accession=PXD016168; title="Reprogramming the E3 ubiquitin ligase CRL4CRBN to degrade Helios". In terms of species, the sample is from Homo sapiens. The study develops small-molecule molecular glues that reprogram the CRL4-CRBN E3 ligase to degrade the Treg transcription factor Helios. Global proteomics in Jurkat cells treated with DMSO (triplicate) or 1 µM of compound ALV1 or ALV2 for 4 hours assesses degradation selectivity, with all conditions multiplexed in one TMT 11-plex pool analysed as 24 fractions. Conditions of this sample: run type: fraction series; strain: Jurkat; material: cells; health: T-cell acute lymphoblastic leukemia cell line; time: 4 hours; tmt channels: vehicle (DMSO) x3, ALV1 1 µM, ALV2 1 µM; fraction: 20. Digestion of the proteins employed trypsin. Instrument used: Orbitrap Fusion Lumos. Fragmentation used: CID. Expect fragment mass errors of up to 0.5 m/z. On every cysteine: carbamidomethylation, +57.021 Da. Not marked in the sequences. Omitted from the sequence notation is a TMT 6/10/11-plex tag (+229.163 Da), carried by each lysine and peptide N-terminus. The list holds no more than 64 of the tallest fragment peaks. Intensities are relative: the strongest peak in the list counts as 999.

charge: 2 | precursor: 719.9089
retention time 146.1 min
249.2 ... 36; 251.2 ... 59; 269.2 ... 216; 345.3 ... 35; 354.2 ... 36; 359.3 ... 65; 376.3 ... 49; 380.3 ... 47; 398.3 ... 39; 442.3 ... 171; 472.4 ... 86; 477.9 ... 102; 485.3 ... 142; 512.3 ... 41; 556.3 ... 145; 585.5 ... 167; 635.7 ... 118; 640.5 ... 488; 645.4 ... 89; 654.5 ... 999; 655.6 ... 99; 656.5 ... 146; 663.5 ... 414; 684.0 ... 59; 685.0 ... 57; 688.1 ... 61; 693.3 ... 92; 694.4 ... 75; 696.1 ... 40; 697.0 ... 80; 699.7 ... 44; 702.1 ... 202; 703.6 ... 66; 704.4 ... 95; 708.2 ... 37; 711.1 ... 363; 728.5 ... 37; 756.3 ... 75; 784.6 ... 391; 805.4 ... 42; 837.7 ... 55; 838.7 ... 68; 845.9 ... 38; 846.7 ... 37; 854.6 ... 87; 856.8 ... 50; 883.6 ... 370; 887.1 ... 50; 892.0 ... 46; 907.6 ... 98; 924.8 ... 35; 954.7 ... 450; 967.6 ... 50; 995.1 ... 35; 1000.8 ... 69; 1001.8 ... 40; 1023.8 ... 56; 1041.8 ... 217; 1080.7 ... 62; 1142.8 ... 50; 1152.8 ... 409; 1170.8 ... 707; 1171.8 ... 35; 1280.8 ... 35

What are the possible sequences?
1) EILAQVASEHL: 0.99

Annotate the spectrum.
269.2 [y2], 398.3 [y3], 485.3 [y4], 556.3 [y5], 854.6 [y8], 967.6 [y9], 1080.7 [y10], 359.3 [b1], 472.4 [b2], 585.5 [b3], 656.5 [b4], 784.6 [b5], 883.6 [b6], 954.7 [b7], 1041.8 [b8], 1170.8 [b9], 654.5 [b10^2+], 251.2 [y2-H2O], 380.3 [y3-H2O], 1023.8 [b8-H2O], 1152.8 [b9-H2O], 1142.8 [a9], 711.1 [precursor-H2O^2+], 1171.8 [b9 M+1]

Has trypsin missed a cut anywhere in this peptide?
Missed cleavages: none.

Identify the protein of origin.
SWI/SNF-related matrix-associated actin-dependent regulator of chromatin subfamily E member 1-related (HMG20B, Q9P0W2), residues 307 to 317.